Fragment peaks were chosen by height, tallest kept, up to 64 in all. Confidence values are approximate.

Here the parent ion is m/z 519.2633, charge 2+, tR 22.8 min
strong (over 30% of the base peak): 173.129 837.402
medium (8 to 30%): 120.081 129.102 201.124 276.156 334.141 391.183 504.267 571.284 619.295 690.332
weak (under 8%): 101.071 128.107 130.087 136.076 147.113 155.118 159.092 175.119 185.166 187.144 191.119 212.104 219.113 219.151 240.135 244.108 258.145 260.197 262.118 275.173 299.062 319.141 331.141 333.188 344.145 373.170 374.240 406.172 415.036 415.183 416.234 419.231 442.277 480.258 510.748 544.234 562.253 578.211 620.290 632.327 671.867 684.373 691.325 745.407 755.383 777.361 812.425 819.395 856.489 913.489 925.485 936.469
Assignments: 147.11 -> y1; 276.16 -> y2; 391.18 -> y3; 504.27 -> y4; 619.30 -> y5; 690.33 -> y6; 837.40 -> y7; 936.47 -> y8; 201.12 -> b2; 419.23 -> b4; 129.10 -> y1-H2O; 130.09 -> y1-NH3; 258.15 -> y2-H2O; 373.17 -> y3-H2O; 819.40 -> y7-H2O; 173.13 -> a2; 510.75 -> precursor-NH3^2; 191.12 -> FA-CO internal; 219.11 -> FA internal; 334.14 -> FAD internal; 344.15 -> DID internal; 415.18 -> ADID internal; 120.08 -> imm F
Likeliest peptide: TVFADIDEK
Posterior probability: 0.99
Mods: none; Elemental formula: C46H72N10O17; Calculated monoisotopic mass: 1036.5077 Da; Precursor error: +4.2 ppm; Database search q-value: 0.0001; Protein match: DegT/DnrJ/EryC1/StrS aminotransferase (aspB-like1, Q6M0C0); Protein's organism: Methanococcus maripaludis; Residues the ladder does not order: none
Another precursor seems to contribute: RLEGDLQIEEVGAK [z=3] - 275.17 -> y3; 374.24 -> y4; 571.28 -> b5; 632.33 -> y6; 684.37 -> b6; 745.41 -> y7; 812.43 -> b7

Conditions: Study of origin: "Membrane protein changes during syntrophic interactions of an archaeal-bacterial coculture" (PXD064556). Organisms in this study: Nitratidesulfovibrio vulgaris str. Hildenborough and Methanococcus maripaludis S2. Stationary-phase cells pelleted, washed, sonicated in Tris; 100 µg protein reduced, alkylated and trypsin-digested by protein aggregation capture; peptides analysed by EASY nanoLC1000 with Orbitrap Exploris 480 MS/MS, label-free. Experimental condition: treatment: monoculture; material: whole cells; medium: CCMA medium, anaerobic, 37 °C; time: stationary phase. Proteins were proteolysed with trypsin. Measured on Orbitrap Exploris 480 (HCD).